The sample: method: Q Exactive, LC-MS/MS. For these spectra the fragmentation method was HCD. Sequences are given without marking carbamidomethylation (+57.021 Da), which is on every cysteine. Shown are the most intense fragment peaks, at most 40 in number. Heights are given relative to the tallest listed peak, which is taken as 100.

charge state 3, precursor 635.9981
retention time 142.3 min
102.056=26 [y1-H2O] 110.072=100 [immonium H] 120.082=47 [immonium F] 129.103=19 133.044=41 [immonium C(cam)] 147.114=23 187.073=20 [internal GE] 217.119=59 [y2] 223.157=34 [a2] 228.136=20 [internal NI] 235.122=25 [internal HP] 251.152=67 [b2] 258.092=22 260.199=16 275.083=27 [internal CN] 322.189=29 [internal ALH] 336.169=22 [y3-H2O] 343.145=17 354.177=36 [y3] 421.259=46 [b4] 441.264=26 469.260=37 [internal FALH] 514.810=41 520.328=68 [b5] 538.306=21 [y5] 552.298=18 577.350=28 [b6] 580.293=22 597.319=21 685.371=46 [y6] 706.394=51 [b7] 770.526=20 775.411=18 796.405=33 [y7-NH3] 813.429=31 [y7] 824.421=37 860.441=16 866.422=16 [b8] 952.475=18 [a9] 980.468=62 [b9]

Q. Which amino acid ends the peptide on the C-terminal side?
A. T, threonine.

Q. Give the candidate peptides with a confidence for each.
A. HLGIVGECNIQFALHPT, 99%

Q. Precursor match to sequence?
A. The m/z should be 635.9928 in theory, so the error is +8.3 ppm.

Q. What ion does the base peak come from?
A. m/z 110.072 = immonium H; the immonium ion of histidine.